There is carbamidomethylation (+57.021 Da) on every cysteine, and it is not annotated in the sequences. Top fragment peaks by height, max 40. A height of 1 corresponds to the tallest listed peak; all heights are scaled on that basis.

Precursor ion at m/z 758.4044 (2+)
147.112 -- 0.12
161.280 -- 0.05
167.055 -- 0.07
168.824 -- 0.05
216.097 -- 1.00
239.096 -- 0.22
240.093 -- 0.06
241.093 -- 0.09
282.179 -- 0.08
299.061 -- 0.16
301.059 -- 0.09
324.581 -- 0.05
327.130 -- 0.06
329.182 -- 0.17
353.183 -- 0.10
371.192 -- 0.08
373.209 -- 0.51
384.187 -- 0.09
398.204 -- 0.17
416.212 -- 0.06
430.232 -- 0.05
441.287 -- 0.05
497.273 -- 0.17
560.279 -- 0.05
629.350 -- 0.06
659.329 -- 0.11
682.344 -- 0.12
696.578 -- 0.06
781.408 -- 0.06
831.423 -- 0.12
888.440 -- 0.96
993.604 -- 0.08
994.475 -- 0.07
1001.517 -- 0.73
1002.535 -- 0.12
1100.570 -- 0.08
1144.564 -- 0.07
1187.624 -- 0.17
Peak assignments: {"147.112": "y1", "373.209": "y3", "659.329": "y6", "831.423": "y8", "888.440": "y9", "1001.517": "y10", "1187.624": "y12", "216.097": "b2", "329.182": "b3", "416.212": "b4", "398.204": "b4-H2O", "497.273": "b5-H2O", "384.187": "internal SAQP"}
Putative peptide: TNLSVIGATSAQPEK
How sure: firm
Modifications: none
Chemical formula: C64H110N18O24
Calculated mass: 1514.7940 Da
Precursor mass error: +0.1 ppm
Cleavages seen: 9 of 14
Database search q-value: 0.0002
From protein: GHMP kinase C-terminal domain-containing protein (mvk-1, A0A8S4QB65)
Residues the ladder does not order: T1-N2, A8-T9, S10-Q12, P13-E14

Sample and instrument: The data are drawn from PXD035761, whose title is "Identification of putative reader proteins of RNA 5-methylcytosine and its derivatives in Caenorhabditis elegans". Sample: Caenorhabditis elegans. Experimental condition: material: whole worm lysate, RNA bait pulldown; time: gravid adult; medium: NGM plates with E. coli HB101. Digestion protease: trypsin. Instrument: Q Exactive. Multiply charged fragments may be listed at their singly charged m/z, since the data were charge-deconvoluted.